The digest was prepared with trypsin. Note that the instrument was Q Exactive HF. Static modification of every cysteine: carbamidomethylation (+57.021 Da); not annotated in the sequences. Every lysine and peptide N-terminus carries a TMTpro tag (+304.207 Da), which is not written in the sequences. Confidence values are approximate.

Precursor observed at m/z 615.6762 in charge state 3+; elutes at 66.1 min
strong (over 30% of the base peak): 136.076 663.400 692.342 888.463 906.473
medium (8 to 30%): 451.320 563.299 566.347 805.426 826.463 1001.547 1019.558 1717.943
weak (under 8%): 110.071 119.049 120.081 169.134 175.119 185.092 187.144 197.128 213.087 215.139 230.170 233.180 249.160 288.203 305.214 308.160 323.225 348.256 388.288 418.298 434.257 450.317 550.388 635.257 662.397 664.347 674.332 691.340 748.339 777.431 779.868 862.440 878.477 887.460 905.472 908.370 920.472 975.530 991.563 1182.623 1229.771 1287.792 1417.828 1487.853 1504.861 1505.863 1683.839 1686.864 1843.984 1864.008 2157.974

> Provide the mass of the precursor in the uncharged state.
1844.007 Da, found by subtracting 1.00728 from the m/z and multiplying the difference by 3.

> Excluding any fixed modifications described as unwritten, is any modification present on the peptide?
The answer is no.

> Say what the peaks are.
{"Imm-Y": 136.076, "int PD-CO": 185.092, "int IT-CO": 187.144, "int IT-H2O": 197.128, "int PD": 213.087, "int IT": 215.139, "tag ion": 305.214, "b1+": 434.257, "y1+": 451.320, "b2+": 563.299, "y2+": 566.347, "y3+": 663.400, "a3+": 664.347, "b3-H2O+": 674.332, "b3+": 692.342, "a4+": 777.431, "b4+": 805.426, "y4+": 826.463, "a5+": 878.477, "b5-H2O+": 888.463, "b5+": 906.473, "a6+": 991.563, "b6-H2O+": 1001.547, "b6+": 1019.558, "b7+": 1182.623}

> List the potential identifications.
* EEEITLYPDK - very strong, 99%

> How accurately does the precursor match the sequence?
Theoretical m/z = 615.6761, thus error = +0.2 ppm.

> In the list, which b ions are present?
b1, b2, b3, b4, b5, b6 and b7.